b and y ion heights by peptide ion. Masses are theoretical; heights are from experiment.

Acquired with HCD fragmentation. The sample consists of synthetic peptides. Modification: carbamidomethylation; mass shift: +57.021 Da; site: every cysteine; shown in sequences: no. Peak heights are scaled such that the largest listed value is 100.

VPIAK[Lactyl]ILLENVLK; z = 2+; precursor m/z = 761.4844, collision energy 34
147.113 50 (y1)
197.128 100 (b2)
260.197 40 (y2)
310.213 22 (b3)
381.250 26 (b4)
473.308 19 (y4)
581.366 30 (b5)
602.351 28 (y5)
694.450 17 (b6)
711.950 15 (y12(2+))
715.435 33 (y6)
828.519 68 (y7)
941.603 54 (y8)
1049.661 15 (b9)
1141.719 20 (y9)
1163.703 19 (b10)
1212.756 62 (y10)
1325.840 18 (y11)

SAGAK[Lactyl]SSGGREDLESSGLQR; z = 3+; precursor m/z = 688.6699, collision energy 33
159.076 11 (b2)
175.119 10 (y1)
216.098 19 (b3)
287.135 5 (b4)
303.178 1 (y2)
473.283 4 (y4)
487.251 2 (b5)
560.315 5 (y5)
647.347 15 (y6)
673.837 3 (y12(2+))
702.347 13 (y13(2+))
745.863 29 (y14(2+))
776.390 7 (y7)
789.379 100 (y15(2+))
881.416 2 (b18(2+))
889.437 43 (y16(2+))
924.956 11 (y17(2+))
945.445 2 (b19(2+))
953.467 44 (y18(2+))
988.985 2 (y19(2+))
1004.501 2 (y9)
1133.543 2 (y10)

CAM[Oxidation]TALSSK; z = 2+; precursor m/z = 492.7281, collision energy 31
147.113 44 (y1)
234.145 58 (y2)
303.676 1 (y6(2+))
321.177 98 (y3)
377.194 17 (y7(2+))
412.713 6 (y8(2+))
434.261 54 (y4)
505.298 49 (y5)
606.346 89 (y6)
751.311 1 (b7)
753.381 100 (y7)
824.418 40 (y8)

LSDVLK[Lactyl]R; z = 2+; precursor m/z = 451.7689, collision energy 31
175.119 36 (y1)
201.123 35 (b2)
294.197 1 (y4(2+))
316.150 20 (b3)
375.235 23 (y2)
395.227 2 (y6(2+))
415.219 6 (b4)
488.319 51 (y3)
528.303 3 (b5)
587.388 43 (y4)
702.414 97 (y5)
728.419 1 (b6)
789.446 100 (y6)

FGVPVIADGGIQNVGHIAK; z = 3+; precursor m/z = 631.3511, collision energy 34
147.113 17 (y1)
205.097 100 (b2)
218.150 24 (y2)
234.650 1 (y4(2+))
263.161 1 (y5(2+))
304.166 15 (b3)
312.695 2 (y6(2+))
331.234 18 (y3)
369.716 1 (y7(2+))
401.218 5 (b4)
433.746 4 (y8(2+))
468.293 14 (y4)
490.288 3 (y9(2+))
500.287 3 (b5)
518.799 3 (y10(2+))
525.314 67 (y5)
547.309 10 (y11(2+))
604.823 15 (y12(2+))
613.371 3 (b6)
624.383 25 (y6)
640.341 21 (y13(2+))
696.883 32 (y14(2+))
738.426 53 (y7)
746.418 8 (y15(2+))
794.944 32 (y16(2+))
866.484 43 (y8)
913.478 2 (b10)
979.568 19 (y9)
1036.590 15 (y10)
1093.611 49 (y11)
1208.638 47 (y12)
1279.675 61 (y13)
1392.759 33 (y14)
1491.828 4 (y15)

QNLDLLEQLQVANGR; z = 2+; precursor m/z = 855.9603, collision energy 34
175.119 66 (y1)
232.140 16 (y2)
243.109 36 (b2)
346.183 19 (y3)
356.193 21 (b3)
417.220 44 (y4)
471.220 12 (b4)
516.289 23 (y5)
584.304 9 (b5)
644.347 34 (y6)
757.432 38 (y7)
885.490 52 (y8)
1014.533 100 (y9)
1127.617 81 (y10)
1240.701 33 (y11)
1355.728 45 (y12)
1365.737 6 (b12)
1468.812 17 (y13)

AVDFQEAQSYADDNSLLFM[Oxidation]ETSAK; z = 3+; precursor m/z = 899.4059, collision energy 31
147.113 35 (y1)
171.113 44 (b2)
218.150 18 (y2)
286.140 66 (b3)
305.182 26 (y3)
341.657 1 (y6(2+))
406.230 23 (y4)
415.192 21 (y7(2+))
433.208 14 (b4)
528.276 12 (y9(2+))
535.272 25 (y5)
561.267 24 (b5)
682.308 40 (y6)
690.309 38 (b6)
761.346 21 (b7)
779.359 9 (y14(2+))
829.376 100 (y7)
889.405 15 (b8)
942.460 63 (y8)
976.437 11 (b9)
1055.544 17 (y9)
1142.576 15 (y10)
1206.039 2 (y21(2+))
1210.537 3 (b11)
1256.619 5 (y11)
1325.564 3 (b12)
1371.646 3 (y12)
1440.591 1 (b13)
1486.673 6 (y13)
1557.710 5 (y14)
1641.666 2 (b15)
1720.773 2 (y15)
1807.805 1 (y16)

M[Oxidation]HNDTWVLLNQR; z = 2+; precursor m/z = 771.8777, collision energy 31
285.102 76 (b2)
303.178 10 (y2)
399.145 21 (b3)
401.153 15 (b6(2+))
417.220 70 (y3)
514.171 20 (b4)
515.296 3 (y8(2+))
530.305 42 (y4)
615.219 2 (b5)
643.389 79 (y5)
698.360 29 (y11(2+))
742.457 39 (y6)
801.298 13 (b6)
900.367 3 (b7)
928.536 37 (y7)
1029.584 59 (y8)
1126.535 3 (b9)
1144.611 29 (y9)
1240.578 1 (b10)
1258.654 100 (y10)
1395.713 2 (y11)

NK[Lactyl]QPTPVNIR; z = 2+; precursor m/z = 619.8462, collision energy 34
175.119 14 (y1)
288.203 3 (y2)
299.687 3 (y5(2+))
315.166 41 (b2)
402.246 4 (y3)
443.225 14 (b3)
501.314 1 (y4)
598.367 12 (y5)
699.415 3 (y6)
796.468 100 (y7)
924.526 24 (y8)

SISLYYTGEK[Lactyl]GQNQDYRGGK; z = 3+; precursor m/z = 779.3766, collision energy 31
147.113 10 (y1)
201.123 100 (b2)
204.134 1 (y2)
261.156 11 (y3)
288.155 50 (b3)
290.664 3 (y5(2+))
401.239 8 (b4)
412.206 1 (y7(2+))
417.257 11 (y4)
469.228 1 (y8(2+))
561.768 6 (y10(2+))
564.303 3 (b5)
580.320 34 (y5)
661.826 16 (y11(2+))
695.347 10 (y6)
726.347 4 (y12(2+))
727.366 3 (b6)
754.858 39 (y13(2+))
757.362 1 (b13(2+))
805.382 58 (y14(2+))
823.406 6 (y7)
828.414 1 (b7)
878.905 5 (b15(2+))
886.914 63 (y15(2+))
937.449 12 (y8)
960.437 14 (b16(2+))
968.445 47 (y16(2+))
1014.478 1 (b9)
1024.987 10 (y17(2+))
1065.507 3 (y9)
1068.503 51 (y18(2+))
1095.509 1 (b19(2+))
1122.529 30 (y10)
1214.594 1 (b10)
1322.645 11 (y11)
1451.687 1 (y12)
1508.709 10 (y13)
1609.756 9 (y14)
1756.802 1 (b15)
1772.820 3 (y15)
1935.883 1 (y16)